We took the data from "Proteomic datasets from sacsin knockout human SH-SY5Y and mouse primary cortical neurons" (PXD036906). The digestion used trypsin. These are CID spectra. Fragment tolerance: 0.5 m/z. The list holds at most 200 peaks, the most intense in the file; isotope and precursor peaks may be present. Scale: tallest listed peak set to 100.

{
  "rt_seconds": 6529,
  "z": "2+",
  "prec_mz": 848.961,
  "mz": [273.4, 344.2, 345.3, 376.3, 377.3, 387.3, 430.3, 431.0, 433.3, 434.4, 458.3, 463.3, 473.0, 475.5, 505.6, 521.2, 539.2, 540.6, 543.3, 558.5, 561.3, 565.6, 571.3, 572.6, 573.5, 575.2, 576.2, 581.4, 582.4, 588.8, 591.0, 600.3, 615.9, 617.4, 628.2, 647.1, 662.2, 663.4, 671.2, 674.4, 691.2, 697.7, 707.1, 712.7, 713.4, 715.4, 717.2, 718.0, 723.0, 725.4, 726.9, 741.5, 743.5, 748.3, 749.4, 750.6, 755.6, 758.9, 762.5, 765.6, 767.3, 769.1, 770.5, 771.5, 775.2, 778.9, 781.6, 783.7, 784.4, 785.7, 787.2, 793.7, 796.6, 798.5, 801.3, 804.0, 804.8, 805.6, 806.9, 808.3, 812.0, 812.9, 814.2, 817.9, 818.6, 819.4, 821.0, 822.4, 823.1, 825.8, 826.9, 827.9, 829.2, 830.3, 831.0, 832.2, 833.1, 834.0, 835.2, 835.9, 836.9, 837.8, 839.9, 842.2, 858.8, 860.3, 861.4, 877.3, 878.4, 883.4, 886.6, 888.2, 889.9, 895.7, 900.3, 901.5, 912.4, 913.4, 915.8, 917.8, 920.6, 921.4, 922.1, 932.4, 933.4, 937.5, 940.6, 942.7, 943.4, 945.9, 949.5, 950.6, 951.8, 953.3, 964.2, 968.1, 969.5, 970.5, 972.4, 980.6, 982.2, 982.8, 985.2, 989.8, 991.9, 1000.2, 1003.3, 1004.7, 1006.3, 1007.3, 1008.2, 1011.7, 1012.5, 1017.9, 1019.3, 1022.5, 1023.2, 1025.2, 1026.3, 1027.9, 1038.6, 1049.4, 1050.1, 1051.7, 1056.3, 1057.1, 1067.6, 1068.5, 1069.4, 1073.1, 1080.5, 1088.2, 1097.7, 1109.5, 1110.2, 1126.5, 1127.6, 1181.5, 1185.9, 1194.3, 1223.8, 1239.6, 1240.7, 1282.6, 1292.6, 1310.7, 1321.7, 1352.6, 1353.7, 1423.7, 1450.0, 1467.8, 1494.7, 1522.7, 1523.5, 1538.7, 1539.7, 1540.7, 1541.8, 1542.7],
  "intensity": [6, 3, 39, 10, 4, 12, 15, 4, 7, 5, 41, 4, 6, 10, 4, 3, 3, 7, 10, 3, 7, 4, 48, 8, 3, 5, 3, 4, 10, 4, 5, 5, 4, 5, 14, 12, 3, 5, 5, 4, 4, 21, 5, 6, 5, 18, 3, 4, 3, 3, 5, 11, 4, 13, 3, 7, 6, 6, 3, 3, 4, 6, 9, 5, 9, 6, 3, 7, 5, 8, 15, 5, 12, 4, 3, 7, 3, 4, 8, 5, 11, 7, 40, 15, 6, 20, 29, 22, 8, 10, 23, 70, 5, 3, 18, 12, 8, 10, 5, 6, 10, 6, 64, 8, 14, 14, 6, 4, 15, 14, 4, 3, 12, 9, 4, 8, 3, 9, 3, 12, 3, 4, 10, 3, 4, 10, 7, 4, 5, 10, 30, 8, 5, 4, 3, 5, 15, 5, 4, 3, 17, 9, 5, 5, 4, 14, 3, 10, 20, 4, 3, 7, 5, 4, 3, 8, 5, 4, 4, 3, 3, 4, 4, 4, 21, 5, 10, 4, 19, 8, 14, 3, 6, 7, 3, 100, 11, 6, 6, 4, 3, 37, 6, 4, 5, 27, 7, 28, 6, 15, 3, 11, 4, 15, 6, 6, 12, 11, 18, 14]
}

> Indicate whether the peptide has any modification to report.
Yes, it is modified: a TMT 6/10/11-plex tag on the N-terminus.

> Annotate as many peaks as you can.
| m/z | ion |
|---|---|
| 1126.5 | y10 |
| 839.9 | parent-H2O^2 |
| 571.3 | b3 |
| 458.3 | b2 |
| 345.3 | b1 |
| 1239.6 | y11 |
| 949.5 | b7 |
| 1352.6 | y12 |
| 1310.7 | b10 |
| 819.4 | y7 |
| 1069.4 | y9 |
| 715.4 | b5 |
| 878.4 | b6 |
| 1423.7 | b11 |
| 430.3 | a2 |
| 1522.7 | b12 |
| 628.2 | b4 |
| 1080.5 | b8 |
| 748.3 | y6 |
| 387.3 | y3 |
| 1127.6 | y10 13C |
| 543.3 | a3 |
| 950.6 | b7 13C |
| 1109.5 | y10-NH3 |
| 1240.7 | y11 13C |
| 1353.7 | y12 13C |
| 1181.5 | b9 |
| 617.4 | y5 |
| 749.4 | y6 13C |

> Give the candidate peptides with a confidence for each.
[TMT6plex]-DLIGSYAMTELVR (confidence 0.99)

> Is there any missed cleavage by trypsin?
There are none.

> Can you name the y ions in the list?
y3, y5, y6, y7, y9, y10, y11 and y12.

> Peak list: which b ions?
b1, b2, b3, b4, b5, b6, b7, b8, b9, b10, b11 and b12.

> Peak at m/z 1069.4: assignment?
The ion observed at m/z 1069.4 is y9. It represents the last 9 residues (SYAMTELVR), charge 1+.